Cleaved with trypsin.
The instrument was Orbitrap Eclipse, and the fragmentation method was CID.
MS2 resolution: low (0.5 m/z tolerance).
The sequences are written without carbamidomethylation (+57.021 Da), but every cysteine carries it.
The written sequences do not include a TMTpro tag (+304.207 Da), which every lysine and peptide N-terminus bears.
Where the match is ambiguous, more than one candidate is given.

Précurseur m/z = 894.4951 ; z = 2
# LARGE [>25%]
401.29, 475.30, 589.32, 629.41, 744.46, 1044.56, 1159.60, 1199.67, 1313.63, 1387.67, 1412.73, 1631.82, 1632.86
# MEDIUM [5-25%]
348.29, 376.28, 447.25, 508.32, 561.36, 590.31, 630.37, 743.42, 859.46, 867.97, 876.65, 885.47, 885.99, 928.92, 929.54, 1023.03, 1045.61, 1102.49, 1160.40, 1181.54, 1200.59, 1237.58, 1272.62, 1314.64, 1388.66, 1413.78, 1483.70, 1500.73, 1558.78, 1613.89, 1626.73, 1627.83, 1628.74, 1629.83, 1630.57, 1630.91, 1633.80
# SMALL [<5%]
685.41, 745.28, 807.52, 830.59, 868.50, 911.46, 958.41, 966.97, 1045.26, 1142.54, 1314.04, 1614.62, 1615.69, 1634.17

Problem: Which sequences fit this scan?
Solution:
1) AVNPGSVDDLDLLR (confidence 0.99)

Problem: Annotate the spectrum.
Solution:
  1199.67 y11
  1159.60 b9
  629.41 y5
  589.32 b3
  1313.63 y12
  1387.67 b11
  744.46 y6
  1412.73 y13
  1044.56 b8
  475.30 b2
  401.29 y3
  376.28 b1
  1102.49 y10
  1200.59 y11 M+1
  929.54 b7
  590.31 b3 M+1
  859.46 y7
  885.47 precursor-18(2+)
  1613.89 b13
  1483.70 b12-17
  1500.73 b12
  1413.78 y13 M+1
  1272.62 b10
  1388.66 b11 M+1
  447.25 a2
  630.37 y5 M+1
  743.42 b5
  1181.54 y11-18
  561.36 a3
  348.29 a1
  1160.40 b9 M+1
  958.41 y8
  745.28 y6 M+1
  830.59 b6
  1142.54 b9-17
  911.46 b7-18

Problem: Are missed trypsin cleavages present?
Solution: The peptide contains none.

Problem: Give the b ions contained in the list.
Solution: b1, b2, b3, b5, b6, b7, b8, b9, b10, b11, b12 and b13.

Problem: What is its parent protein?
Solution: Acetoacetyl-CoA synthetase (KY5_1122c, A0A291Q302), residues 638 to 651.

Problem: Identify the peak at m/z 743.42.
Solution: m/z 743.42: b5, the first 5 residues (AVNPG), charge 1+.